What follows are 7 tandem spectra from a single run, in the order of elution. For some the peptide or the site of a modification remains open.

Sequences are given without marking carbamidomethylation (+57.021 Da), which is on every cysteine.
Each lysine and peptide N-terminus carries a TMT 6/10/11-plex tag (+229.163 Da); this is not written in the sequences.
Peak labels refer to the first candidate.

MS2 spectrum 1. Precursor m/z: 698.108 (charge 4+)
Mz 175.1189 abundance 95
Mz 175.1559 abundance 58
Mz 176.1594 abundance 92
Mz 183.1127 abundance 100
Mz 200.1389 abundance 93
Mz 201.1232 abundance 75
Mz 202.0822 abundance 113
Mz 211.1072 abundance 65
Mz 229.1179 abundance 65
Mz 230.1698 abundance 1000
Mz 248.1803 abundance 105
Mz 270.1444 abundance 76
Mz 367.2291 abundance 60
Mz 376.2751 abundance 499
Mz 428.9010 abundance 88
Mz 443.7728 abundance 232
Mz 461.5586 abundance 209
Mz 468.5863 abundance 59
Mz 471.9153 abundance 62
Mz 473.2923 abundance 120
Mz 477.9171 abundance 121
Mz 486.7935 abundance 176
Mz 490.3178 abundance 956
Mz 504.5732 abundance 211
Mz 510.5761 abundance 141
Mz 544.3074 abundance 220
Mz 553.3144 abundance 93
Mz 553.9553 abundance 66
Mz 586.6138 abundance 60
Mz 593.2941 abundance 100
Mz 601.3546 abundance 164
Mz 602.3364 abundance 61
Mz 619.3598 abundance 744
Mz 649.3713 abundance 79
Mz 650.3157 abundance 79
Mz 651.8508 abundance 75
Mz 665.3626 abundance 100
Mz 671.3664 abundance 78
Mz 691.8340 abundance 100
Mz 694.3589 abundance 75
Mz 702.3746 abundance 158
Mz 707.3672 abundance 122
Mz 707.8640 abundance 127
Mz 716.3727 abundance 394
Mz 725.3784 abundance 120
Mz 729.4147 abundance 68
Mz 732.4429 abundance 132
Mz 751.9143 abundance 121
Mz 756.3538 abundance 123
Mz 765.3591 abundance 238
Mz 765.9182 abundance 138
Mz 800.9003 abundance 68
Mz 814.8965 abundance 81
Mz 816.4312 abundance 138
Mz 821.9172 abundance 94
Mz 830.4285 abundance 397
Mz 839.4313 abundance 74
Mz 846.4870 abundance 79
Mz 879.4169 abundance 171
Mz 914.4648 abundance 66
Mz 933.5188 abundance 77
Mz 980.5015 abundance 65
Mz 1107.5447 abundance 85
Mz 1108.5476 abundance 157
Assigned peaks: 376.28 = y1, 490.32 = y2, 619.36 = y3, 732.44 = y4, 846.49 = y5, 933.52 = y6, 593.29 = b5++, 650.32 = b6++, 765.36 = b8++, 510.58 = b8+++, 814.90 = b9++, 879.42 = b10++, 586.61 = b10+++, 473.29 = y2-NH3, 601.35 = y3-H2O, 602.34 = y3-NH3, 443.77 = b3-NH3++, 486.79 = b4-H3PO4++, 544.31 = b5-H3PO4++, 651.85 = b7-H3PO4++, 691.83 = b7-H2O++, 716.37 = b8-H3PO4++, 756.35 = b8-H2O++, 830.43 = b10-H3PO4++, 980.50 = b13-H3PO4++, 201.12 = internal EV-CO, 202.08 = internal SN, 211.11 = internal EV-H2O, 229.12 = internal EV, 230.17 = tag ion
Best match: KRCS(+79.97)DNTEVEVSNLENK
Match probability: 99%
Other candidates: none

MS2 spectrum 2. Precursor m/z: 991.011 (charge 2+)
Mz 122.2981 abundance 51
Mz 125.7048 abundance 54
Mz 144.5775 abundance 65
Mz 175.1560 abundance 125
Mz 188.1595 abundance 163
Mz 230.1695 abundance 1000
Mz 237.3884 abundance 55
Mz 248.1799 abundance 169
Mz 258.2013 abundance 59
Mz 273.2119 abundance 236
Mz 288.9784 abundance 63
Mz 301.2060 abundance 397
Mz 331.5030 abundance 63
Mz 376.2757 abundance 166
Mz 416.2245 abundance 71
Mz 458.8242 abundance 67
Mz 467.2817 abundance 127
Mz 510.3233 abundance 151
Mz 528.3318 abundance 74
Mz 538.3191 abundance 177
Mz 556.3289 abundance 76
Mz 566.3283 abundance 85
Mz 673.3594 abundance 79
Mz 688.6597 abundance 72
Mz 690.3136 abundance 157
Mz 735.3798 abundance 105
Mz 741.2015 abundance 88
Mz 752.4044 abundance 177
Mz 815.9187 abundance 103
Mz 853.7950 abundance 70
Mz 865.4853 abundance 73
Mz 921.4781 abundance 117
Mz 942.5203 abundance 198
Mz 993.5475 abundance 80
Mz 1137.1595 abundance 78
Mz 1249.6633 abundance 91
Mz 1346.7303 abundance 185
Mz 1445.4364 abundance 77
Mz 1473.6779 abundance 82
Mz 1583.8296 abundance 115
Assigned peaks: 416.22 = y4, 752.40 = y8, 865.49 = y9, 993.55 = y11, 673.36 = y15++, 301.21 = b1, 735.38 = y8-NH3, 467.28 = b3-H3PO4, 538.32 = b4-H3PO4, 273.21 = a1, 230.17 = tag ion
Best match: APS(+79.97)APPGTGALPPAAPSGR
Match probability: 70%
Other candidates: APSAPPGT(+79.97)GALPPAAPSGR (20%)

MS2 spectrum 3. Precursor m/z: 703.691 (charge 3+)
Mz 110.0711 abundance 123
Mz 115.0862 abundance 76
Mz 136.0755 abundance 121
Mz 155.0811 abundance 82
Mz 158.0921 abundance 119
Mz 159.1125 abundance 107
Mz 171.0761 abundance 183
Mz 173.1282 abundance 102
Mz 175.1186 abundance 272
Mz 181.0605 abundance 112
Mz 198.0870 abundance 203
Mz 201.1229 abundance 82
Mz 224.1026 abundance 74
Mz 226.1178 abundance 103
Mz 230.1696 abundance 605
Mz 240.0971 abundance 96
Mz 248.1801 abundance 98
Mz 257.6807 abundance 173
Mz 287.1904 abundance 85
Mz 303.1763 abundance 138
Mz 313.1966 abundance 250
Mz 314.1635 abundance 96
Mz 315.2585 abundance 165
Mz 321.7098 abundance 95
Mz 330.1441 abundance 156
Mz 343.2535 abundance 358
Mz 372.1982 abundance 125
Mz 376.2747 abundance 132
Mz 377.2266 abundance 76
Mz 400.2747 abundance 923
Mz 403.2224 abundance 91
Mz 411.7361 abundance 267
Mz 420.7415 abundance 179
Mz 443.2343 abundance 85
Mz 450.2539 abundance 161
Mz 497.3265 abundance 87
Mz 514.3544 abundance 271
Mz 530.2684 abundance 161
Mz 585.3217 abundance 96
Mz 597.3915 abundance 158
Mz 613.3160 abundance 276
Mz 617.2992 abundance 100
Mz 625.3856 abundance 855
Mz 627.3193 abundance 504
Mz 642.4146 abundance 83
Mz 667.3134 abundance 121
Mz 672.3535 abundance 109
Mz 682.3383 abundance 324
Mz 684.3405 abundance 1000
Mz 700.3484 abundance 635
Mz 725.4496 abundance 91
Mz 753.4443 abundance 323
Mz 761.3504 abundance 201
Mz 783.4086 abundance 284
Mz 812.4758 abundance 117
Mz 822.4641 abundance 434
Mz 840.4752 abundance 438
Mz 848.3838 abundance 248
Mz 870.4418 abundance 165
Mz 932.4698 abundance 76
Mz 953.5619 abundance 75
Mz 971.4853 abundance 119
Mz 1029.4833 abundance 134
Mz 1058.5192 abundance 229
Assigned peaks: 175.12 = y1, 303.18 = y2, 343.25 = b1, 400.27 = b2, 497.33 = b3, 625.39 = b4, 753.44 = b5, 840.48 = b6, 953.56 = b7, 158.09 = y1-NH3, 372.20 = y3-H3PO4, 443.23 = y4-H3PO4, 530.27 = y5-H3PO4, 627.32 = y6-H3PO4, 314.16 = y6-H3PO4++, 684.34 = y7-H3PO4, 783.41 = y8-H3PO4, 870.44 = y9-H3PO4, 971.49 = y10-H3PO4, 1058.52 = y11-H3PO4, 822.46 = b6-H2O, 315.26 = a1, 597.39 = a4, 725.45 = a5, 812.48 = a6, 155.08 = internal GP, 173.13 = internal SI-CO, 201.12 = internal SI, 226.12 = internal PQ, 230.17 = tag ion
Best match: IGPQQSISTSVGPSAS(+79.97)QR
Match probability: 98%
Other candidates: none

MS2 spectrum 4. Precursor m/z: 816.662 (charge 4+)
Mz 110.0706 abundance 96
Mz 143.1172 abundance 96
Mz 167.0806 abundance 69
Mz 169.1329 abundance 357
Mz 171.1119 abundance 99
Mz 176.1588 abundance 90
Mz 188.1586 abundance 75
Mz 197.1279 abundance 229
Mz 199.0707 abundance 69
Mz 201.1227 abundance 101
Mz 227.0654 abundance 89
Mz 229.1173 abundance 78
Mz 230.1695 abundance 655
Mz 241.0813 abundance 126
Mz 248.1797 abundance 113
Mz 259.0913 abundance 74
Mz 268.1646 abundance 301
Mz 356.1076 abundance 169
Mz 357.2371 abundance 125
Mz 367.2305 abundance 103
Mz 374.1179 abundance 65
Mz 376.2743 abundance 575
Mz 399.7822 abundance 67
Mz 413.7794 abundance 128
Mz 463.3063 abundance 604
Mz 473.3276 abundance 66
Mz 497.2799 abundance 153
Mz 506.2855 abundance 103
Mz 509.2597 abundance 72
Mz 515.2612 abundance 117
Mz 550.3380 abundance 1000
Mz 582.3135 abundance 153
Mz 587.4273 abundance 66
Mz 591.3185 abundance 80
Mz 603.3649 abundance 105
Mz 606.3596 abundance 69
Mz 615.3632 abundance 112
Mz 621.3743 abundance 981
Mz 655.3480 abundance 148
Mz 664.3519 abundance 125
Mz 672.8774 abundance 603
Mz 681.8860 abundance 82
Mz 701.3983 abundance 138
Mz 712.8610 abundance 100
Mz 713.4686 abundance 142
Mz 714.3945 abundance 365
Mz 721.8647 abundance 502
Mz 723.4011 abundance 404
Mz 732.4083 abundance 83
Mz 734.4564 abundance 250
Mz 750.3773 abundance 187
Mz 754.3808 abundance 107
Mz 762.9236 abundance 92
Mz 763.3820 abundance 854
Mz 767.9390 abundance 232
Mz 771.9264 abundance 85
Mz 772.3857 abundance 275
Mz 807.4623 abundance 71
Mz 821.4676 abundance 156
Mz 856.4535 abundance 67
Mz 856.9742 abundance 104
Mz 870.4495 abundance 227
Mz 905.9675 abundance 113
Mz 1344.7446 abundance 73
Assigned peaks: 376.27 = y1, 463.31 = y2, 550.34 = y3, 621.37 = y4, 734.46 = y5, 587.43 = b1, 506.29 = b5++, 664.35 = b8++, 721.86 = b9++, 772.39 = b10++, 870.45 = b12++, 905.97 = b13++, 603.36 = y4-H2O, 713.47 = b3-H3PO4, 357.24 = b3-H3PO4++, 413.78 = b4-H3PO4++, 497.28 = b5-H2O++, 591.32 = b7-H2O++, 615.36 = b8-H3PO4++, 655.35 = b8-H2O++, 1344.74 = b9-H3PO4, 672.88 = b9-H3PO4++, 712.86 = b9-H2O++, 723.40 = b10-H3PO4++, 763.38 = b10-H2O++, 771.93 = b11-H3PO4++, 821.47 = b12-H3PO4++, 856.97 = b13-H3PO4++, 143.12 = internal VA-CO, 169.13 = internal PV-CO, 171.11 = internal VA, 197.13 = internal PV, 201.12 = internal IS, 229.12 = internal VE, 241.08 = internal EE-H2O, 259.09 = internal EE, 268.16 = internal PVA, 356.11 = internal EED-H2O, 367.23 = internal PVAV, 374.12 = internal EED, 230.17 = tag ion
Best match: KGS(+79.97)ISSTQDTPVAVEEDCSLASSK
Match probability: 99%
Other candidates: none

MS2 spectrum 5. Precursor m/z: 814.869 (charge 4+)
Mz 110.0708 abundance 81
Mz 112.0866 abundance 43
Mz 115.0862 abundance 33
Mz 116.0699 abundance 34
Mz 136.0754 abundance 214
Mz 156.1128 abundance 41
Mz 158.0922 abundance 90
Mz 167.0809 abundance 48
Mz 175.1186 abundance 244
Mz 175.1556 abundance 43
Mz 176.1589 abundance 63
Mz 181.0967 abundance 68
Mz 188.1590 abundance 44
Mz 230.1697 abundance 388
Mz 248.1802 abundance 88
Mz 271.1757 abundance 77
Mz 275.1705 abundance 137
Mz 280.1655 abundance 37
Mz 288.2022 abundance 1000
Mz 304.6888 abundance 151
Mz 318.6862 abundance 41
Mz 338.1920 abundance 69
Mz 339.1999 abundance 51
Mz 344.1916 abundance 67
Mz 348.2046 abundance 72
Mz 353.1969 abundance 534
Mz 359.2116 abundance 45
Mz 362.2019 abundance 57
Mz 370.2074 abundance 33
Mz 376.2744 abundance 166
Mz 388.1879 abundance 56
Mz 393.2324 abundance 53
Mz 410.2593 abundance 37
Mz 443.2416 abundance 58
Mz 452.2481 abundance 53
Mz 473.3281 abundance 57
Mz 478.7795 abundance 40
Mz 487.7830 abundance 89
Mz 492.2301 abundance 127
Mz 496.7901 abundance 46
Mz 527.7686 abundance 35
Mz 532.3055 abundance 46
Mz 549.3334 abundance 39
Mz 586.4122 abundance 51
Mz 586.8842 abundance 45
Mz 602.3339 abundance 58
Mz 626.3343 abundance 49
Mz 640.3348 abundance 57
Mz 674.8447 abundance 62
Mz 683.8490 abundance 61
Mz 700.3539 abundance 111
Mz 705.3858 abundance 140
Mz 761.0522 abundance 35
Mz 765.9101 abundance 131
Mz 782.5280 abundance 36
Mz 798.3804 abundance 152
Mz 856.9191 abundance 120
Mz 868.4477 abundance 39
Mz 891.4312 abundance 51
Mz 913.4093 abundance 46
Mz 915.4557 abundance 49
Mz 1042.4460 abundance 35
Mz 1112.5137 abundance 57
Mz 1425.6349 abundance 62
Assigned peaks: 175.12 = y1, 288.20 = y2, 798.38 = y6, 913.41 = y7, 1042.45 = y8, 700.35 = y9++, 856.92 = y12++, 393.23 = b1, 549.33 = b2, 275.17 = b2++, 318.69 = b3++, 158.09 = y1-NH3, 271.18 = y2-NH3, 891.43 = y13-H3PO4++, 532.31 = b2-NH3, 705.39 = b4-H3PO4, 353.20 = b4-H3PO4++, 452.25 = b6-H3PO4++, 492.23 = b6-H2O++, 640.33 = b9-H3PO4++, 602.33 = internal DKE, 915.46 = internal PTDKED, 112.09 = imm. R-NH3, 136.08 = imm. Y, 230.17 = tag ion
Best match: YRSS(+79.97)PTVYNS(+79.97)PTDKEDYMTDLR
Match probability: 85%
Other candidates: YRSS(+79.97)PTVYNSPT(+79.97)DKEDYMTDLR (10%)

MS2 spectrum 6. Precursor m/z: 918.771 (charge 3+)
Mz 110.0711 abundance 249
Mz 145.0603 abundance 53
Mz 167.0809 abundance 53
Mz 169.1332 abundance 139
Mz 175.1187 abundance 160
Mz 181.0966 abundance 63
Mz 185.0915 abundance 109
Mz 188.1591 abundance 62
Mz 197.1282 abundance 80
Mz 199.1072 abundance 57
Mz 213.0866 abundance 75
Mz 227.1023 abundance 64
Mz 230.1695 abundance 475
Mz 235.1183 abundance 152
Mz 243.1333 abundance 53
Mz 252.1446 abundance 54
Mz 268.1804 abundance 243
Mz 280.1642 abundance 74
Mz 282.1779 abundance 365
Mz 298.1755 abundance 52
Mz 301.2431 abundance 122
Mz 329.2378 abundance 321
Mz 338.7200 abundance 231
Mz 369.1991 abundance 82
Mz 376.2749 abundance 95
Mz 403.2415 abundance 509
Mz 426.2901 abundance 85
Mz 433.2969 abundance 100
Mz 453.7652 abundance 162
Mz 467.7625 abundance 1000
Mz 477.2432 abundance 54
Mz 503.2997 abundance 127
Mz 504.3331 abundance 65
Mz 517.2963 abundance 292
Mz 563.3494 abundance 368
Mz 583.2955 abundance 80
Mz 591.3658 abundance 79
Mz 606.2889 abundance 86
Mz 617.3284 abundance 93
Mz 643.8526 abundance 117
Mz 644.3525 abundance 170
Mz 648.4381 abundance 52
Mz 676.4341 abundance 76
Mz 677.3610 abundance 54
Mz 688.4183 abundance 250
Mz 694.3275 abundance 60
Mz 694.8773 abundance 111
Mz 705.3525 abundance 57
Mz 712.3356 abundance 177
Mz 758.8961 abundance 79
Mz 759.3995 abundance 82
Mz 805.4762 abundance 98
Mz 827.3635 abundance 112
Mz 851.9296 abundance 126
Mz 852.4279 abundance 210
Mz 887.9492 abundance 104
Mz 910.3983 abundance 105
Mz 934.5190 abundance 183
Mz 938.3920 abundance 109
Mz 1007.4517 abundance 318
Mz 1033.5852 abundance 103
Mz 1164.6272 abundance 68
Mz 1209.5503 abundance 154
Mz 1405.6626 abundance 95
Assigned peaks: 175.12 = y1, 369.20 = y3, 583.30 = y5, 712.34 = y6, 827.36 = y7, 329.24 = b1, 426.29 = b2, 563.35 = b3, 282.18 = b3++, 676.43 = b4, 338.72 = b4++, 805.48 = b5, 403.24 = b5++, 934.52 = b6, 467.76 = b6++, 1033.59 = b7, 517.30 = b7++, 1164.63 = b8, 694.33 = y6-H2O, 910.40 = y8-H3PO4, 1007.45 = y9-H3PO4, 1209.55 = y11-H3PO4, 1405.66 = y13-H3PO4, 617.33 = b9-H2O++, 301.24 = a1, 648.44 = a4, 167.08 = internal SP-H2O, 169.13 = internal PV-CO, 181.10 = internal TP-H2O, 185.09 = internal SP, 197.13 = internal PV, 199.11 = internal TP, 235.12 = internal PH, 243.13 = internal LE, 280.16 = internal PVT-H2O, 298.18 = internal PVT, 477.24 = internal PHLE, 606.29 = internal PHLEE, 705.35 = internal PHLEEV, 110.07 = imm. H, 230.17 = tag ion
Best match: VPHLEEVMSPVTTPT(+79.97)DEDVGHR
Match probability: 90%
Other candidates: VPHLEEVMSPVTT(+79.97)PTDEDVGHR (5%)

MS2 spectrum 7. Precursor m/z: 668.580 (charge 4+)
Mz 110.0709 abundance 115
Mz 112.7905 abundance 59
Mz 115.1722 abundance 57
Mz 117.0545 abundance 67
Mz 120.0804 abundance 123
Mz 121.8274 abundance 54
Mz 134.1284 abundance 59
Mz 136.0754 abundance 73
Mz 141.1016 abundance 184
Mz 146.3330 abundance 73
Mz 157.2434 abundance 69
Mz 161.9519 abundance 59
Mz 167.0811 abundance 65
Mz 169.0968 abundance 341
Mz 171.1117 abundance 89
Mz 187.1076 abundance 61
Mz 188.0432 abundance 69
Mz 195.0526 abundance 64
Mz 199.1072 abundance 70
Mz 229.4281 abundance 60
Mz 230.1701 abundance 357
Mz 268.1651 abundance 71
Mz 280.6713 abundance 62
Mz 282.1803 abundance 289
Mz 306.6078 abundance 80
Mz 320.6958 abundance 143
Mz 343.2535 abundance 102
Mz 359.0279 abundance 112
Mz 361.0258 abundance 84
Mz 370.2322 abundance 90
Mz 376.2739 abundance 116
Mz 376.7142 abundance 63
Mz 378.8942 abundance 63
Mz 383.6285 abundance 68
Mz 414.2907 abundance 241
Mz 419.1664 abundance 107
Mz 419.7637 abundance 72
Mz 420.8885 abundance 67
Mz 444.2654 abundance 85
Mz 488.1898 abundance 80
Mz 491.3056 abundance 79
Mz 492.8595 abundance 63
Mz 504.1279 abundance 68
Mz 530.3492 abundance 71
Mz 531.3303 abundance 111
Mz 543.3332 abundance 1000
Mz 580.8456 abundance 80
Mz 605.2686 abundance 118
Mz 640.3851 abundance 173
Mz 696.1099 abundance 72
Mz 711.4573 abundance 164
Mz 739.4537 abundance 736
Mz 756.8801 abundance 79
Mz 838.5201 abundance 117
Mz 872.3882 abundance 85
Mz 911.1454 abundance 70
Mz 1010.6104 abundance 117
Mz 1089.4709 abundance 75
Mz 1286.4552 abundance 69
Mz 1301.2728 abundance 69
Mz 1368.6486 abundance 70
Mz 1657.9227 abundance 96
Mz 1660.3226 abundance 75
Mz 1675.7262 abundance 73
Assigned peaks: 187.11 = y2, 343.25 = b1, 414.29 = b2, 543.33 = b3, 640.39 = b4, 739.45 = b5, 838.52 = b6, 1010.61 = b8, 169.10 = y2-H2O, 605.27 = y6-H3PO4, 711.46 = a5, 282.18 = internal PAL, 110.07 = imm. H, 230.17 = tag ion
Best match: LAEPVVATPALVAAAPTS(+79.97)PDHS(+79.97)PA
Match probability: 60%
Other candidates: LAEPVVATPALVAAAPT(+79.97)SPDHS(+79.97)PA (15%); LAEPVVAT(+79.97)PALVAAAPTSPDHS(+79.97)PA (10%)

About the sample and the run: The specimen is from Homo sapiens. Tryptic phosphopeptides enriched by Fe(III)-IMAC, TMT 10-plex labeled, mixed, high pH C18 fractionated; nano LC-MS/MS on Q Exactive, MS2-based TMT quantitation. Recorded for this sample: material: biliary tract cancer cells; strain: KKU-100; time: 30 min; extract: Fe(III)-IMAC phosphopeptide enrichment. Enzyme used for proteolysis: trypsin. Spectra were acquired on Q Exactive.